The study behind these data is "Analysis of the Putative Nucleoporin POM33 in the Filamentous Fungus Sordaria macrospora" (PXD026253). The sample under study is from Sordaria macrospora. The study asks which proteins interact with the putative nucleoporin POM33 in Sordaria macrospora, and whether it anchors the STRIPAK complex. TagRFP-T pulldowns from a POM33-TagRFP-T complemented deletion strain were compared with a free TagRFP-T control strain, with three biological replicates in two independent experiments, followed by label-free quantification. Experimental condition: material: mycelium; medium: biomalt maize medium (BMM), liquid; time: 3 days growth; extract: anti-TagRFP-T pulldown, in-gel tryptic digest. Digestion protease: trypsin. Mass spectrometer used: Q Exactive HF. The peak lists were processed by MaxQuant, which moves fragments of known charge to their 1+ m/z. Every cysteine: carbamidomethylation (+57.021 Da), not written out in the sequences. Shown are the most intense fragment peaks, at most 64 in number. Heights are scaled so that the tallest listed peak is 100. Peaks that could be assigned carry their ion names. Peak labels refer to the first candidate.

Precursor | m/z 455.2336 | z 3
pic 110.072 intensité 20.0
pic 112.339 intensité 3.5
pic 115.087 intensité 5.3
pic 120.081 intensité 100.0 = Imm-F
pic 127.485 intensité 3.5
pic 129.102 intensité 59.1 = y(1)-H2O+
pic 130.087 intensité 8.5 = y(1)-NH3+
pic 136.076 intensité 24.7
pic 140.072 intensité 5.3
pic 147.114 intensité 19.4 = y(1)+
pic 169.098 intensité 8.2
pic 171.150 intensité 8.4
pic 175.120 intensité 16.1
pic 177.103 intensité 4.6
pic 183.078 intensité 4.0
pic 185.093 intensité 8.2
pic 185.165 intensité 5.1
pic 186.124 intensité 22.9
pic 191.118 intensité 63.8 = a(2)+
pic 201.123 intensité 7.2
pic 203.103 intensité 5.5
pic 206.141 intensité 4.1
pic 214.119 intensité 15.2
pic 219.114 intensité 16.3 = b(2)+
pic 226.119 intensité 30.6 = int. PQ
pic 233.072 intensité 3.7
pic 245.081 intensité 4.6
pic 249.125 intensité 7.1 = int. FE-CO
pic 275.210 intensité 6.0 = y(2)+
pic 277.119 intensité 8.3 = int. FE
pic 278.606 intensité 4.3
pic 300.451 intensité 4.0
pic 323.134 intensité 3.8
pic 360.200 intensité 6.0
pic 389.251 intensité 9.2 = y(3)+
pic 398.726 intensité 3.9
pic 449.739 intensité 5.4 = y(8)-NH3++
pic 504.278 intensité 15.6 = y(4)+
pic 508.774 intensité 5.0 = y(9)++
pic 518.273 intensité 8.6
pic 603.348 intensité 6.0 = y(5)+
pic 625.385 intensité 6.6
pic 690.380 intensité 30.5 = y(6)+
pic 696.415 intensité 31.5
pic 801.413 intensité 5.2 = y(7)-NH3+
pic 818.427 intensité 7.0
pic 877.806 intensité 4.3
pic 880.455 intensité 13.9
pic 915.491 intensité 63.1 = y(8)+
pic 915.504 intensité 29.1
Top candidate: AFETPQSVDNKK
Certainty: 0.99
Precursor mass error: +0.8 ppm
Explained intensity: 60%
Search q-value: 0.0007
Protein's organism: Sordaria macrospora
Measured neutral mass: 1362.679 Da
Peptide ends: one end was not made by the enzyme